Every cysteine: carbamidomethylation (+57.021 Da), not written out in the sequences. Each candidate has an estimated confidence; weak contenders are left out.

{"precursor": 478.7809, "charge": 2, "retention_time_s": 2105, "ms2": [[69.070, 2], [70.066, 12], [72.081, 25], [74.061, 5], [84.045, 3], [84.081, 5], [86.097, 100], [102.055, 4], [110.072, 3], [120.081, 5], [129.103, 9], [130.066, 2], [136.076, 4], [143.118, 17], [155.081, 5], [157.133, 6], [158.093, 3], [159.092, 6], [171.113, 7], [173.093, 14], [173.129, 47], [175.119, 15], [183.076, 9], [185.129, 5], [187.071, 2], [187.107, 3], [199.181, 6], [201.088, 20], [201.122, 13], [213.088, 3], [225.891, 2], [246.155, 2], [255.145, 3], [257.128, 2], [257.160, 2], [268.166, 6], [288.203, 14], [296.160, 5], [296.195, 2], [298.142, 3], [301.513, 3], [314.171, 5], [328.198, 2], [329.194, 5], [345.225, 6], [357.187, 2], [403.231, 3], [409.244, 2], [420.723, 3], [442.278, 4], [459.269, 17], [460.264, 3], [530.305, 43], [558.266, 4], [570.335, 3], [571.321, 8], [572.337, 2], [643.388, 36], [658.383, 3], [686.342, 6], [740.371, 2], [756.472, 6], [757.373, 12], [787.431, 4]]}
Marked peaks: 175.119 [y1 +R], 345.225 [y3 +AV], 459.269 [y4 +N], 530.305 [y5 +A], 643.388 [y6 +L], 756.472 [y7 +I], 201.088 [b2 +EA], 314.171 [b3 +I], 158.093 [y1-NH3], 257.160 [y2-NH3], 328.198 [y3-NH3], 183.076 [b2-H2O], 296.160 [b3-H2O], 409.244 [b4-H2O], 102.055 [a1], 173.093 [a2], 143.118 [internal AV-CO], 157.133 [internal AI-CO], 171.113 [internal AV], 185.129 [internal AI], 72.081 [immonium V], 84.045 [immonium E-H2O], 86.097 [immonium L/I]
Likeliest peptide: EAILANAVR (confident)
Modifications: none; Formula: C41H73N13O13; Mass error: +2.3 ppm; Matched intensity: 60%; Bond coverage: 6 of 8; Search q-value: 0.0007; Source protein: MerR family transcriptional regulator (OGH68_20370, A0ABY6ICW9); Protein positions: 242-250; Species: Streptomyces peucetius; Measured neutral mass: 955.547 Da
Likely also present: SLADELGPR [z=2] - 201.122 [b2], 329.194 [y3], 442.278 [y4], 571.321 [y5], 686.342 [y6]

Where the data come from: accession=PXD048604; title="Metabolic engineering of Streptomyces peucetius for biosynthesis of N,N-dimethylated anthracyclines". The biological source of the sample is Streptomyces peucetius subsp. caesius. Proteins were cut into peptides with trypsin. Instrument: Q Exactive HF; fragmentation: HCD.